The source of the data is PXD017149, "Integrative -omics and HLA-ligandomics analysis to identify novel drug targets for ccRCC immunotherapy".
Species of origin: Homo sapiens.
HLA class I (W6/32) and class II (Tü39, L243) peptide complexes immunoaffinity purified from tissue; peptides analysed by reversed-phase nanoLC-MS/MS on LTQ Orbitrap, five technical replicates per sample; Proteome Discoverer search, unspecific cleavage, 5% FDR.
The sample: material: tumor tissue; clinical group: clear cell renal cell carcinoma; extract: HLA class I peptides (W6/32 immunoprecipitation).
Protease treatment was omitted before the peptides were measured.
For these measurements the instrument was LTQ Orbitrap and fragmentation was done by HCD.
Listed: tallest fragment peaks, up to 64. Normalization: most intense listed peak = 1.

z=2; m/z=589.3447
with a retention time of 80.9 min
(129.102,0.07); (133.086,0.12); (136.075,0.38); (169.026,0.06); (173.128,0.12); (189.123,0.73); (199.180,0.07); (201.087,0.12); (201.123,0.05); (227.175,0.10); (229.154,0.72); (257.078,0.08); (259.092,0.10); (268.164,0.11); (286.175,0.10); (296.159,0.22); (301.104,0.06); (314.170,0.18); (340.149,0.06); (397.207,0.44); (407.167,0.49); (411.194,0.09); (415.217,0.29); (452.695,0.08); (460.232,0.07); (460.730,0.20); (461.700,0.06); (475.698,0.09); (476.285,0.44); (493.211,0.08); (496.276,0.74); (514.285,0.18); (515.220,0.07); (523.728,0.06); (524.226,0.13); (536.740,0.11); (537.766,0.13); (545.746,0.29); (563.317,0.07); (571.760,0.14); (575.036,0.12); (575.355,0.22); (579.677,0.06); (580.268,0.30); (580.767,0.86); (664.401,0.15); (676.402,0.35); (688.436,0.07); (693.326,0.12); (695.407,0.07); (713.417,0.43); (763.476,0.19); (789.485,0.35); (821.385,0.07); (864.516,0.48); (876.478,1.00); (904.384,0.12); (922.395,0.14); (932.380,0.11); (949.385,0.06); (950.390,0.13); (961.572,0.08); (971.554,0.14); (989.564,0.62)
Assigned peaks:
189.123 y2
664.401 y6
763.476 y7
864.516 y8
201.087 b2
314.170 b3
415.217 b4
514.285 b5
713.417 b7
876.478 b8
989.564 b9
296.159 b3-H2O
397.207 b4-H2O
496.276 b5-H2O
695.407 b7-H2O
971.554 b9-H2O
286.175 a3
961.572 a9
173.128 SL-CO internal
199.180 LL-CO internal
201.123 SL internal
227.175 LL internal
476.285 KAYL internal
136.075 imm(Y)
Best match: (ac)-ASLTVKAYLLG
Confidence: 99%
Elemental formula: C55H92N12O16 | Mass error: -0.5 ppm | Bonds covered: 7 of 10 | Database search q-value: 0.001 | Protein match: Sequestosome-1 (SQSTM1, Q13501) | Species: Homo sapiens | Residues the ladder does not order: A1-S2, K6-A7, L10-G11